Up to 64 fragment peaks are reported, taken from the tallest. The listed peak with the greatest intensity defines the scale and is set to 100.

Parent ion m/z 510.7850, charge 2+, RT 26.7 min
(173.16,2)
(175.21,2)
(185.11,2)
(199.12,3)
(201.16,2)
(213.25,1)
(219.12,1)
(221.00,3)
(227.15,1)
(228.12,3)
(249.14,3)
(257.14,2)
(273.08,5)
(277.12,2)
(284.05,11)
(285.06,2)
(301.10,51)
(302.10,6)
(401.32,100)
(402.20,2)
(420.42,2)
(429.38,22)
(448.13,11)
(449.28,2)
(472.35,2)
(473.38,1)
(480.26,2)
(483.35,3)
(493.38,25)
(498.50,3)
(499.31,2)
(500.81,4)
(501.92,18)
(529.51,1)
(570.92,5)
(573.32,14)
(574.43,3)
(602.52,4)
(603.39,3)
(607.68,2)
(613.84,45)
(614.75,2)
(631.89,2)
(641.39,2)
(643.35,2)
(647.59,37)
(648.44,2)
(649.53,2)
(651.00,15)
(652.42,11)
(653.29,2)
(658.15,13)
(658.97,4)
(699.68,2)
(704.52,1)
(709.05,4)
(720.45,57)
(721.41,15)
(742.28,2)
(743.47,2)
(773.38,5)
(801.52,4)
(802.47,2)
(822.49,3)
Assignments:
y3 +LLR 401.32
y4 +A 472.35
y5 +T 573.32
y6 +F 720.45
y7²⁺ +H 429.38
b2 +YH 301.10
b3 +F 448.13
b2-NH3 284.05
a2 273.08
precursor-H2O²⁺ 501.92
y3 13C 402.20
b3 13C 449.28
y5 13C 574.43
y6 13C 721.41
Top candidate: YHFTALLR
Est. probability: 0.99
PTMs: none; Formula: C49H73N13O11; Theoretical neutral mass: 1019.5553 Da; Precursor error: +0.2 ppm; Protein's organism: Trypanosoma brucei; Neutral mass: 1019.555 Da; Residues the ladder does not order: L6-R8

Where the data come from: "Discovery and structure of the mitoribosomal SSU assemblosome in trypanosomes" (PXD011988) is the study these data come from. The analysed material came from Trypanosoma brucei brucei TREU927. Experimental condition: strain: TREU927; material: affinity-purified mitoribosomal small subunit assembly intermediate. Digestion enzyme: trypsin. Source instrument: LTQ Orbitrap Elite. Expect fragment mass errors of up to 0.5 m/z.